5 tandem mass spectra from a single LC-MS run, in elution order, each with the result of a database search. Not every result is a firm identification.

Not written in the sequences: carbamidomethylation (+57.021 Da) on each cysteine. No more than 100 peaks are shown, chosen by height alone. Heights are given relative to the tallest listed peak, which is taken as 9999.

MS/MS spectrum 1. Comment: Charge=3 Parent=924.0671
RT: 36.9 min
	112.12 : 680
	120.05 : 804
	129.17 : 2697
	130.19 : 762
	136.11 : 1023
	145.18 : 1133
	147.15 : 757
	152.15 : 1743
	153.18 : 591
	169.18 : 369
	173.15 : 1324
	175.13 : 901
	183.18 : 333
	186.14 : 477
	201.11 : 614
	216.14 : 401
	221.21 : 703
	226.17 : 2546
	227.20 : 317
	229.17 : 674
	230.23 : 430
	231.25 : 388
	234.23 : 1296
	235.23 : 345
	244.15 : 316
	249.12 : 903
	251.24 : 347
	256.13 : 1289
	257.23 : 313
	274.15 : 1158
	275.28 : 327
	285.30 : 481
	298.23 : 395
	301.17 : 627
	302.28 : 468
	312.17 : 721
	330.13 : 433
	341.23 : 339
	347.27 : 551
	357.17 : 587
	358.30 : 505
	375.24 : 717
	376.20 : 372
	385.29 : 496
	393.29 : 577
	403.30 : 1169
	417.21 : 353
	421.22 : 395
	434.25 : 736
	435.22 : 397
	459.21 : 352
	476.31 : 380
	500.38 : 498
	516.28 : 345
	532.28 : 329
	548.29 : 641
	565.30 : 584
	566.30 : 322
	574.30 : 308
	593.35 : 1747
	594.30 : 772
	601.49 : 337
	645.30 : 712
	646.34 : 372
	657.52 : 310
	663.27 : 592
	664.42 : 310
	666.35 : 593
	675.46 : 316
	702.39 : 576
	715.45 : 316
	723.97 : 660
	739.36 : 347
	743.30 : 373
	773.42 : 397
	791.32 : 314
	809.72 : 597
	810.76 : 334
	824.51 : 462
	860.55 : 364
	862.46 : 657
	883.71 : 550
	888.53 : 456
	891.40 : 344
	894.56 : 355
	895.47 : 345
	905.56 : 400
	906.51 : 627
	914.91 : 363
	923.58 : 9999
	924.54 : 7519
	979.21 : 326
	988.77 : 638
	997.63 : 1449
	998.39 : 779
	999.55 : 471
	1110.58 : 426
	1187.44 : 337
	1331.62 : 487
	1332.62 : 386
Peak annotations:
- y1-H2O, 129.17
- y18++, 997.63
- b2, 173.15
- y2, 234.23
- b3-H2O, 256.13
- b4-H2O, 403.30
- b3, 274.15
- a2, 145.18
- imm F, 120.05
- y1, 147.15
- y4, 434.25
- y13++, 723.97
- y7, 862.46
- y5-NH3, 548.29
- y12++, 666.35
- y5, 565.30
- a4, 393.29
- y6, 702.39
- y3, 347.27
- y8++, 500.38
- y12, 1331.62
- y2-H2O, 216.14
- b4, 421.22
- y12 isotope, 1332.62
- y10, 1187.44
Ranked matches: {"TATFMPKPMFGDN(deam)GSGMHCHMSLSK": 0.95}
Molecular formula: C117H180N32O36S5 | Mass error: -1.7 ppm | Cleavages seen: 15 of 24 | Protein: Glutamine synthetase (glnA, P0A9C7) | Taxon: Escherichia coli

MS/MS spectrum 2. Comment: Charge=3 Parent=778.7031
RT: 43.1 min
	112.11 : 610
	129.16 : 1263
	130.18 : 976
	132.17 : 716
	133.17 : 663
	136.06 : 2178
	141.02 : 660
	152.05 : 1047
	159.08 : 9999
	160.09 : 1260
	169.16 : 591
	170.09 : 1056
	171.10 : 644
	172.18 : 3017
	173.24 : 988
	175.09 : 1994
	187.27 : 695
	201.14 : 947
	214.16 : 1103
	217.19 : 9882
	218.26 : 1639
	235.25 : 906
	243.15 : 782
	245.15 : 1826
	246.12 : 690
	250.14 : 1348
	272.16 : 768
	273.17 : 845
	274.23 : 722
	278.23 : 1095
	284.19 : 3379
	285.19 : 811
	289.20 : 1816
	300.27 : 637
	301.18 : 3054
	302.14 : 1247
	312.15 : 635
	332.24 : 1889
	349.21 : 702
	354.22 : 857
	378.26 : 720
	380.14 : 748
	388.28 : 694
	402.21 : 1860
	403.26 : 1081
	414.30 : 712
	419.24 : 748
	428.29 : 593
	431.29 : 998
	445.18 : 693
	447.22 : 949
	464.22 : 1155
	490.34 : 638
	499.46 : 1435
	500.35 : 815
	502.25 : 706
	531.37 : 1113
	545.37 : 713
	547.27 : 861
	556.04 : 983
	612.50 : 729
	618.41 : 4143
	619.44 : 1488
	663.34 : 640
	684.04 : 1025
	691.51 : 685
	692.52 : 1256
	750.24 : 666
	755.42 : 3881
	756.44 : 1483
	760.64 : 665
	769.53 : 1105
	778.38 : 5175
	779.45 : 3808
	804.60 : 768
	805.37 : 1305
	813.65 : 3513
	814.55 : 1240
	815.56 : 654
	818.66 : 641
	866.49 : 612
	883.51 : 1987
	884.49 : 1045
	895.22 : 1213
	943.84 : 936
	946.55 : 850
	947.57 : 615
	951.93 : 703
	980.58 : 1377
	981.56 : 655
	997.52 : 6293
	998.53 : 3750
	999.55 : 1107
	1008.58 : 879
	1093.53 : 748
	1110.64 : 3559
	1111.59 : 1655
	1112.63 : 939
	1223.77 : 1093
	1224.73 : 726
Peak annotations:
- imm W, 159.08
- a2, 217.19
- y8, 997.52
- y5, 618.41
- y6, 755.42
- y8 isotope, 998.53
- y9, 1110.64
- y14++, 813.65
- imm Y, 136.06
- y1, 175.09
- y7, 883.51
- y3, 402.21
- b2, 245.15
- y2, 289.20
- y9 isotope, 1111.59
- y5 isotope, 619.44
- y6 isotope, 756.44
- y8++, 499.46
- y11++, 692.52
- y15++, 895.22
- y4, 531.37
- y10, 1223.77
- y7 isotope, 884.49
- b3, 431.29
- y9++ or b9++, 556.04
- y2-NH3, 272.16
- y10 isotope, 1224.73
- y6++, 378.26
- b4, 545.37
- y16++, 951.93
- y7-NH3, 866.49
Ranked matches: {"MIWNYAGNCLINQHSEINR with an M+1 precursor": 0.98}
Molecular formula: C100H153N31O30S2 | Cleavages seen: 15 of 18 | Protein: Dimethyl sulfoxide reductase DmsA (dmsA, P18775) | Taxon: Escherichia coli

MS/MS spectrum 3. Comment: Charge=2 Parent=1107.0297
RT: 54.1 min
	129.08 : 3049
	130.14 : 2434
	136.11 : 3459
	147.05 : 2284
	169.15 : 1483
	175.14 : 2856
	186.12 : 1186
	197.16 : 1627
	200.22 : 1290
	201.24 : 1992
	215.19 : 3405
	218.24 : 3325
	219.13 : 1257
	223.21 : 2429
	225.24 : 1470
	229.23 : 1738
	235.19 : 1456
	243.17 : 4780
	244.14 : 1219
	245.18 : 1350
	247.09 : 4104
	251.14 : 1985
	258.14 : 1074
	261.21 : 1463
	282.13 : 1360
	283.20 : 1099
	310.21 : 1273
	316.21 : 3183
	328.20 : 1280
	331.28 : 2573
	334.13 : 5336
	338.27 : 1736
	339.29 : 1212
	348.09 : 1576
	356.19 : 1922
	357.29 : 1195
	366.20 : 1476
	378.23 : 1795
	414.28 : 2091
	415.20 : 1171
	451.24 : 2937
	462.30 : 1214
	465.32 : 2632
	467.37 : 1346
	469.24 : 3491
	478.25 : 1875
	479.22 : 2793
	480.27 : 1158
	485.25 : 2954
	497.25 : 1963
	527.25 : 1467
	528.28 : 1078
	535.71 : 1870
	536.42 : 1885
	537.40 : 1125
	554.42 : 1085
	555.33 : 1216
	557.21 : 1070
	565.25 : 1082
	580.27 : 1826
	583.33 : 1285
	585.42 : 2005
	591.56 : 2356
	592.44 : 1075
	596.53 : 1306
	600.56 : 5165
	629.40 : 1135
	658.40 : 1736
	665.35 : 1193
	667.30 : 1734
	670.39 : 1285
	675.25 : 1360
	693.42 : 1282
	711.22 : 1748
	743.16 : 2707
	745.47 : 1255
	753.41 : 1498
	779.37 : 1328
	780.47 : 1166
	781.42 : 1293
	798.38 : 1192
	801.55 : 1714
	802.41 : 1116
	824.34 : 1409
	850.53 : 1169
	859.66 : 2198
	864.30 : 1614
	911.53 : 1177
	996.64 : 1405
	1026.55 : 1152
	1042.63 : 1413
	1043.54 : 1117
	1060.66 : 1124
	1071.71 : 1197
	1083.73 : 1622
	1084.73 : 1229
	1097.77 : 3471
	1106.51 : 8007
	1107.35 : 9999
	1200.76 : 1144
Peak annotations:
- b3, 334.13
- b2, 247.09
- parent-H2O++, 1097.77
- imm Y, 136.11
- y2, 218.24
- y1-H2O, 129.08
- b4-H2O, 479.22
- y3, 331.28
- y1, 147.05
- b4, 497.25
- b6, 711.22
- b7, 824.34
- y2-H2O, 200.22
- y4, 462.30
- b4-H2O isotope, 480.27
- y10, 1060.66
Ranked matches: {"MDSYVDLLQSHGGSM(ox)IMLAK with an M+1 precursor": 0.50, "MDSYVDLLQSHGGSMIM(ox)LAK with an M+1 precursor": 0.45}
Localization is not certain.
Protein: Fumarate hydratase class I, anaerobic (fumB, P14407) | Taxon: Escherichia coli

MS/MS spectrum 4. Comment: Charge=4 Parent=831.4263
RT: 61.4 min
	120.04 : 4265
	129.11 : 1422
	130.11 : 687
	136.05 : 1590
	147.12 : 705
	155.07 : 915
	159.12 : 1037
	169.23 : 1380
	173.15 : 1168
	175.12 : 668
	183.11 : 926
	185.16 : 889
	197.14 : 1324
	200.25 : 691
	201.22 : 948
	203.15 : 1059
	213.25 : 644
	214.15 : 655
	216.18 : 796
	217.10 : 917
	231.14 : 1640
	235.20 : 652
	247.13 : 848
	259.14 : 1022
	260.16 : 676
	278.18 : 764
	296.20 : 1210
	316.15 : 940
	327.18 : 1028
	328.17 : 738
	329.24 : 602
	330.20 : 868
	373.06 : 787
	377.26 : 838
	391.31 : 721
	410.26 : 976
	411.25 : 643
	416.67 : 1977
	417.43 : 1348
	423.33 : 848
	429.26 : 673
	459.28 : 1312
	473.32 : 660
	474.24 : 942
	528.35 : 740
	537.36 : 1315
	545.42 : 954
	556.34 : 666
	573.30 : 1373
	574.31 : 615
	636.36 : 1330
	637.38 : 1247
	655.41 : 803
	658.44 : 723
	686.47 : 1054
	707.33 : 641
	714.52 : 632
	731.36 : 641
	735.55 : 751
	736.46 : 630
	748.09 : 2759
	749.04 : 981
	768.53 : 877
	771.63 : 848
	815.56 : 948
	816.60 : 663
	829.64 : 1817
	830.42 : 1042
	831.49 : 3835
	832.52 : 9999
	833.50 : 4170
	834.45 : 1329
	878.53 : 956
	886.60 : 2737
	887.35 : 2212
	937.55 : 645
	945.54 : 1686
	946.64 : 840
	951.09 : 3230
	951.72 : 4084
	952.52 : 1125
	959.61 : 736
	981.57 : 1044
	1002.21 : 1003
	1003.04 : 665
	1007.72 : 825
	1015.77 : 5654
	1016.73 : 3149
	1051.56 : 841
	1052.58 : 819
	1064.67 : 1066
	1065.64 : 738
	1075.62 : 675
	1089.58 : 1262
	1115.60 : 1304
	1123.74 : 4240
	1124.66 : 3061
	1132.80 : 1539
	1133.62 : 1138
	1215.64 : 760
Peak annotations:
- b18++, 1015.77
- imm F, 120.04
- b20-H2O++, 1123.74
- b17++, 951.09
- b14++, 748.09
- b16++, 886.60
- y7++, 416.67
- y8, 945.54
- b2, 231.14
- imm Y, 136.05
- b20++, 1132.80
- y1-H2O, 129.11
- y5, 636.36
- y4, 537.36
- a2, 203.15
- b9, 981.57
- b7, 768.53
- b3, 330.20
- y3, 423.33
- y8 isotope, 946.64
- y17++, 1007.72
- b6, 655.41
- y6, 735.55
- y1, 147.12
Ranked matches: {"VMVTSHLGRPTEGEYNEEFSLLPVVNYLK with an M+1 precursor": 0.45, "VMVTSHLGRPTEGEYN(deam)EEFSLLPVVNYLK": 0.35}
Deamidation and a 13C precursor both add about 1 Da.

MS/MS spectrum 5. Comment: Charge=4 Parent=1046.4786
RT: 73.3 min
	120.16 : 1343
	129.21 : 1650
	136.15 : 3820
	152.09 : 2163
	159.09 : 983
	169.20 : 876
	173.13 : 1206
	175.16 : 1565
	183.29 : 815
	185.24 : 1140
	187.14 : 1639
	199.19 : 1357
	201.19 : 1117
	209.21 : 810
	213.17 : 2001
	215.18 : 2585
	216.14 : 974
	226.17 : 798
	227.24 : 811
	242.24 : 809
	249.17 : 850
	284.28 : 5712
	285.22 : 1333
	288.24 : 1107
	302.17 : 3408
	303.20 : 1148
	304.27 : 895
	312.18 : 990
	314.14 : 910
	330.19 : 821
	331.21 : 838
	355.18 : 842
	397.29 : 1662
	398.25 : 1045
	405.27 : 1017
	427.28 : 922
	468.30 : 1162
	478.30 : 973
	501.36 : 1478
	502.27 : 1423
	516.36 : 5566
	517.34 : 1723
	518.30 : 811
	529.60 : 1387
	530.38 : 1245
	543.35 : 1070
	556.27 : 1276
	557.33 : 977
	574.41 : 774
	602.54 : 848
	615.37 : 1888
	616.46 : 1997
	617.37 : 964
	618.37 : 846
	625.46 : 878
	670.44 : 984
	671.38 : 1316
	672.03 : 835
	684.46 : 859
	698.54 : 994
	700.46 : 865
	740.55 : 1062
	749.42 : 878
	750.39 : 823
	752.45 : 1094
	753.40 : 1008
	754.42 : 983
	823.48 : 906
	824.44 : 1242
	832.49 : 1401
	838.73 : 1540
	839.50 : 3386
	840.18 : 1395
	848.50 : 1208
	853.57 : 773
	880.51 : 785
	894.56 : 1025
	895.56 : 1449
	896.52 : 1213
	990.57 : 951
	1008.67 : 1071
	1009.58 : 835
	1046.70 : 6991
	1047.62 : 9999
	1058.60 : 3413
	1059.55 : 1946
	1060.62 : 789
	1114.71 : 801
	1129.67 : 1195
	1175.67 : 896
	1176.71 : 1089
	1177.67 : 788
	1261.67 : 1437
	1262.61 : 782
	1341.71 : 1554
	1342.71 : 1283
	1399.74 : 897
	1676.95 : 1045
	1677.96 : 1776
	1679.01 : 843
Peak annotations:
- y4, 516.36
- imm Y, 136.15
- y9, 1058.60
- y9 isotope, 1059.55
- b6, 615.37
- y30++, 1677.96
- y4 isotope, 517.34
- y1, 175.16
- y12, 1341.71
- b5, 501.36
- y7, 832.49
- imm F, 120.16
- y12++, 671.38
- y12 isotope, 1342.71
- a2, 173.13
- y10, 1129.67
- b2, 201.19
- y2-H2O, 288.24
- b9, 990.57
- b12++, 625.46
- a7, 684.46
- b4-H2O, 355.18
- b16++, 880.51
Ranked matches: {"VTGDKNPDYTGTYVFTNDFAALM(ox)SDTPDAPESNDPLMR with an M+1 precursor": 0.85}
Molecular formula: C180H269N45O66S2 | Cleavages seen: 13 of 37 | Protein: Galactose-1-phosphate uridylyltransferase (galT, A0A9Q7EEE9) | Taxon: Escherichia coli

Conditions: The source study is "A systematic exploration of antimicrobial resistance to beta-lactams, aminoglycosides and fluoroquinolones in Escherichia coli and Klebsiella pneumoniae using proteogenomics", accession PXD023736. This sample is of Escherichia coli origin. Recorded for this sample: material: cell pellet; medium: Mueller-Hinton II broth; time: overnight culture. The enzyme used for digestion was trypsin. Precursors were fragmented using HCD; instrument: Orbitrap Fusion Lumos. The fragment scans are low resolution (about ±0.5 m/z).